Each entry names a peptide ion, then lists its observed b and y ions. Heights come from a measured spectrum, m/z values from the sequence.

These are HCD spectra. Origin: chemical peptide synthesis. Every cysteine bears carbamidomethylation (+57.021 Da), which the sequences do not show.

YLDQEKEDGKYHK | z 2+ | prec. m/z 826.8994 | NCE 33
147.113  280 = y1
277.155  619 = b2
284.172  999 = y2
392.182  400 = b3
447.235  430 = y3
502.762  50 = y8^2+
520.240  130 = b4
567.283  50 = y9^2+
575.330  60 = y4
631.312  220 = y10^2+
632.352  589 = y5
649.283  260 = b5
688.826  689 = y11^2+
745.368  370 = y12^2+
747.378  270 = y6
753.847  619 = b12^2+
777.378  50 = b6
876.421  430 = y7
906.420  130 = b7
1004.516  509 = y8
1021.447  270 = b8
1133.559  330 = y9
1206.564  160 = b10
1369.627  220 = b11
1376.644  380 = y11
1506.686  70 = b12

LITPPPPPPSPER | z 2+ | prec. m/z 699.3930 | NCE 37
175.119  80 = y1
227.175  250 = b2
328.223  60 = b3
341.680  549 = y6^2+
390.206  879 = y7^2+
401.214  40 = y3
438.732  999 = y8^2+
487.259  659 = y9^2+
488.246  20 = y4
535.785  260 = y10^2+
585.299  220 = y5
586.309  40 = y11^2+
682.352  450 = y6
779.405  629 = y7
876.457  919 = y8
973.510  619 = y9
1070.563  290 = y10
1171.611  60 = y11

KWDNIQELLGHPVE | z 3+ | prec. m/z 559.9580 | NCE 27
148.060  240 = y1
247.129  30 = y2
272.629  10 = b4^2+
326.177  140 = y6^2+
329.171  160 = b5^2+
344.182  619 = y3
382.719  130 = y7^2+
393.201  200 = b6^2+
430.208  70 = b3
447.240  10 = y8^2+
457.722  450 = b7^2+
481.241  110 = y4
511.269  60 = y9^2+
514.264  80 = b8^2+
538.262  999 = y5
544.251  579 = b4
651.346  949 = y6
657.336  629 = b5
667.846  60 = b11^2+
716.373  30 = b12^2+
764.430  380 = y7
765.907  120 = b13^2+
785.394  220 = b6
893.473  420 = y8
914.437  500 = b7
1021.531  50 = y9
1027.521  200 = b8

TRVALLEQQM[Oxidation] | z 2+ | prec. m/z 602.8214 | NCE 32
166.053  679 = y1
258.156  80 = b2
294.112  240 = y2
327.719  30 = b6^2+
357.224  60 = b3
392.240  40 = b7^2+
422.170  60 = y3
428.262  210 = b4
456.269  10 = b8^2+
520.298  30 = b9^2+
541.346  559 = b5
551.213  20 = y4
654.430  979 = b6
664.297  30 = y5
777.381  20 = y6
783.472  999 = b7
911.531  729 = b8
1039.589  430 = b9

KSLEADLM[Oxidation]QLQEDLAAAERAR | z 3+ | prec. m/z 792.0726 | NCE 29
201.632  125 = y3^2+
216.134  250 = b2
329.218  125 = b3
429.251  500 = y8^2+
458.261  250 = b4
644.325  250 = b6
671.857  125 = y12^2+
735.887  250 = y13^2+
809.404  250 = y14^2+
857.495  125 = y8
865.946  500 = y15^2+
923.460  375 = y16^2+
958.978  625 = y17^2+
1023.500  500 = y18^2+
1080.042  500 = y19^2+
1123.558  999 = y20^2+

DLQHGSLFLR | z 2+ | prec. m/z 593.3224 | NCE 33
175.119  150 = y1
229.118  140 = b2
288.203  30 = y2
357.177  60 = b3
415.238  559 = y7^2+
435.271  80 = y3
479.267  60 = y8^2+
494.236  70 = b4
535.809  70 = y9^2+
548.355  60 = y4
551.257  30 = b5
635.388  160 = y5
638.289  20 = b6
692.409  999 = y6
751.373  30 = b7
829.468  789 = y7
898.442  40 = b8
957.526  150 = y8
1011.526  10 = b9

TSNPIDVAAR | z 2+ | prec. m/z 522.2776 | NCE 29
175.119  40 = y1
189.087  120 = b2
246.156  30 = y2
303.130  40 = b3
317.193  100 = y3
371.216  380 = y7^2+
400.183  10 = b4
416.262  140 = y4
428.238  120 = y8^2+
531.289  290 = y5
644.373  160 = y6
741.425  999 = y7
855.468  210 = y8
942.500  20 = y9

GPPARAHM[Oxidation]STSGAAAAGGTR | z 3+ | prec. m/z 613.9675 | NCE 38
155.081  489 = b2
175.119  170 = y1
252.134  42 = b3
333.188  42 = y3
344.188  319 = b7^2+
390.210  276 = y4
417.706  213 = b8^2+
461.247  425 = y5
479.272  85 = b5
511.745  64 = b10^2+
532.284  574 = y6
550.310  149 = b6
555.261  42 = b11^2+
583.772  85 = b12^2+
603.321  680 = y7
619.291  85 = b13^2+
654.809  42 = b14^2+
674.358  276 = y8
687.369  446 = b7
731.379  765 = y9
794.884  64 = y17^2+
818.411  999 = y10
834.404  128 = b8
843.410  744 = y18^2+
919.459  340 = y11
1006.491  404 = y12

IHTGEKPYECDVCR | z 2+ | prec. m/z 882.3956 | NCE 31
175.119  50 = y1
251.150  599 = b2
335.150  30 = y2
352.198  200 = b3
409.219  30 = b4
434.218  190 = y3
538.262  170 = b5
549.245  20 = y4
613.768  50 = y9^2+
666.357  190 = b6
706.800  40 = y11^2+
709.276  80 = y5
757.324  440 = y12^2+
825.854  420 = y13^2+
838.318  40 = y6
1001.382  50 = y7
1055.516  20 = b9
1098.434  999 = y8
1226.529  190 = y9
1330.573  60 = b11
1355.572  40 = y10
1412.593  260 = y11
1429.642  20 = b12
1513.641  410 = y12
1589.672  10 = b13